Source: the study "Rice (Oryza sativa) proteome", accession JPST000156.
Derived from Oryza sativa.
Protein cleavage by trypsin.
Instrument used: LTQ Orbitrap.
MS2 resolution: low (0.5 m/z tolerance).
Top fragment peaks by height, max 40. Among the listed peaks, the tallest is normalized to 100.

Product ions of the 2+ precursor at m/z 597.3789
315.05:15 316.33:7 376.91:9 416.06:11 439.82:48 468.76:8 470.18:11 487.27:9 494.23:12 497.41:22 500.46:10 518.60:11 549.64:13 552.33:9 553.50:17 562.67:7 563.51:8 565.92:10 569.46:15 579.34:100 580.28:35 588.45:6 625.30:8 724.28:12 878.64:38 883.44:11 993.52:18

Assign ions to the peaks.
* 470.18 = y4
* 569.46 = y5
* 878.64 = y8
* 439.82 = y8²⁺
* 993.52 = y9
* 497.41 = y9²⁺
* 316.33 = b3
* 625.30 = b6
* 724.28 = b7
* 552.33 = y5-NH3
* 494.23 = b5-H2O
* 588.45 = p-H2O²⁺

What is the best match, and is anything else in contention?
1. SLDPVLVPLLK (0.99)

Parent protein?
glucan endo-1,3-beta-D-glucosidase (LOC_Os03g12140, Q8H822), residues 176 to 186.

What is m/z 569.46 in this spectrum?
The ion at m/z 569.46 is y5, corresponding to the last 5 residues (VPLLK), charge 1+.

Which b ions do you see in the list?
b3, b6 and b7.

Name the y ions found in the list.
y4, y5, y8 and y9.